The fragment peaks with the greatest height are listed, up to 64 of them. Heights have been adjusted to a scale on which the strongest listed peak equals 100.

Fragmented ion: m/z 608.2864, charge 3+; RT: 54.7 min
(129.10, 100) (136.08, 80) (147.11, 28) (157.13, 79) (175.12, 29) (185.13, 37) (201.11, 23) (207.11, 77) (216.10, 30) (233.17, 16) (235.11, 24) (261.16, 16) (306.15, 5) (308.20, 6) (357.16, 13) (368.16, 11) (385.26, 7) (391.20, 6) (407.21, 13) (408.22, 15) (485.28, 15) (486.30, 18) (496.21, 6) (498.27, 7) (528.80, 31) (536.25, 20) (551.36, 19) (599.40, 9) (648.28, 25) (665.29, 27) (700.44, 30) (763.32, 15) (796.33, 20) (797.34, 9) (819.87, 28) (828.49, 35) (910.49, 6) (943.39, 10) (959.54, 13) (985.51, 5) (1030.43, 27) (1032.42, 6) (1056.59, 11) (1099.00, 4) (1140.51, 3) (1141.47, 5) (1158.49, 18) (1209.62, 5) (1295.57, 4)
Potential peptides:
#1 ALITEHQSFMEEMTR, 0.99
Modifications: none
Calculated monoisotopic mass: 1821.8390 Da
Precursor error: -0.9 ppm
Bonds covered: 11 of 14
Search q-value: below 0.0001
Source protein: Microtubule-actin cross-linking factor 1, isoforms 6/7 (Macf1, Q69ZZ9)
Protein's organism: Mus musculus
Neutral mass: 1821.837 Da
Order not shown by the fragments: A1-L2, T4-E5, M13-T14
Annotated peaks:
- 157.13: a(2)
- 175.12: y(1)
- 185.13: b(2)
- 368.16: internal TEH
- 407.21: y(3)
- 496.21: internal TEHQ
- 536.25: y(4)
- 648.28: y(10)²⁺
- 665.29: y(5)
- 763.32: y(12)²⁺
- 796.33: y(6)
- 819.87: y(13)²⁺
- 943.39: y(7)
- 1030.43: y(8)
- 1141.47: y(9)-NH3
- 1158.49: y(9)

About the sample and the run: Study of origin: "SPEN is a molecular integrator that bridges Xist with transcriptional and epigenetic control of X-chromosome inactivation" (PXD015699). Material from Mus musculus was analysed. Conditions of this sample: material: nuclear extract; extract: GFP-trap immunoprecipitate. Proteins were proteolysed with trypsin. Setup: Q Exactive HF-X, HCD.